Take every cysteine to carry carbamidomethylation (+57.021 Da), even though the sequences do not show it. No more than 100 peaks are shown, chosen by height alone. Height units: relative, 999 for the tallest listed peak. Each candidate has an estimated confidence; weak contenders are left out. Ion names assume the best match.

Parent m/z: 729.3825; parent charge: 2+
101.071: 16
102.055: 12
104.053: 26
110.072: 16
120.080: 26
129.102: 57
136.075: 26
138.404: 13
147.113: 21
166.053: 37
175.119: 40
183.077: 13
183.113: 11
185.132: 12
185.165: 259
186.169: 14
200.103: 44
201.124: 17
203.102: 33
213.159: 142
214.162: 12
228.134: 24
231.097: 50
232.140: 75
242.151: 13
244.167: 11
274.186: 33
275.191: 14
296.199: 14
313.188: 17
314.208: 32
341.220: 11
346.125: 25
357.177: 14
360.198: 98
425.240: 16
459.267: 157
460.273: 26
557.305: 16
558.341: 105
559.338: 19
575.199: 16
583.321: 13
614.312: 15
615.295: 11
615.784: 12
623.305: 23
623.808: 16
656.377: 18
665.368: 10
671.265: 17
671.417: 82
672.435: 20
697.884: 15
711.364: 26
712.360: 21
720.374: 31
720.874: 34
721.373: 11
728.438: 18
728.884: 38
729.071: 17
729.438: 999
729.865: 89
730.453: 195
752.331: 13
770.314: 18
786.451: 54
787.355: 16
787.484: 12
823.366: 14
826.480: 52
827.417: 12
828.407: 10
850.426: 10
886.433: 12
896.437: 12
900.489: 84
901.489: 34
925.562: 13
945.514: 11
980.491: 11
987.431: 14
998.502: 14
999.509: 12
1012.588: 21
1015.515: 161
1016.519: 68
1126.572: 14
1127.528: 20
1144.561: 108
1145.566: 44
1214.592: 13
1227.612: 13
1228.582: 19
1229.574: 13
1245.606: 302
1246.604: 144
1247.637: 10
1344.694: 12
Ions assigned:
1245.606 → y11
185.165 → a2
1015.515 → y9
459.267 → y4
1246.604 → y11 isotope
213.159 → b2
1144.561 → y10
558.341 → y5
360.198 → y3
900.489 → y8
671.417 → y6
232.140 → y2
1016.519 → y9 isotope
786.451 → y7
231.097 → internal TE
1145.566 → y10 isotope
175.119 → y1
720.874 → p-NH3(2+)
901.489 → y8 isotope
203.102 → internal TE-CO
314.208 → b3
720.374 → p-H2O(2+)
460.273 → y4 isotope
346.125 → internal TED
228.134 → internal VQ
623.305 → y11(2+)
1127.528 → y10-NH3
1228.582 → y11-NH3
770.314 → b7-NH3
201.124 → internal VT
101.071 → Q immonium
623.808 → y11(2+) isotope
425.240 → b4-H2O
186.169 → a2 isotope
296.199 → b3-H2O
1229.574 → y11-NH3 isotope
214.162 → b2 isotope
102.055 → E immonium
721.373 → p-NH3(2+) isotope
183.113 → internal VT-H2O
Best hit: LVTEDNDLVVQGR, 0.99
Monoisotopic mass: 1456.7522 Da
Precursor error: -1.2 ppm
Measured neutral mass: 1456.750 Da
Stretches of unproven order: L1-V2

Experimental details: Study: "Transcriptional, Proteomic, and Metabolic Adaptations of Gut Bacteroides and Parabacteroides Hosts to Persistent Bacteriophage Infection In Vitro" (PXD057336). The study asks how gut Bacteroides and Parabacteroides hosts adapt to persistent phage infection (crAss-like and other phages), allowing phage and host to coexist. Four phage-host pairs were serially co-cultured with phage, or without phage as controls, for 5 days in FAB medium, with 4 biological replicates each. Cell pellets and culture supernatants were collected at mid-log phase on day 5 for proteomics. The peptides come from proteins digested with trypsin. MS/MS on Orbitrap Exploris 480, fragmentation by HCD.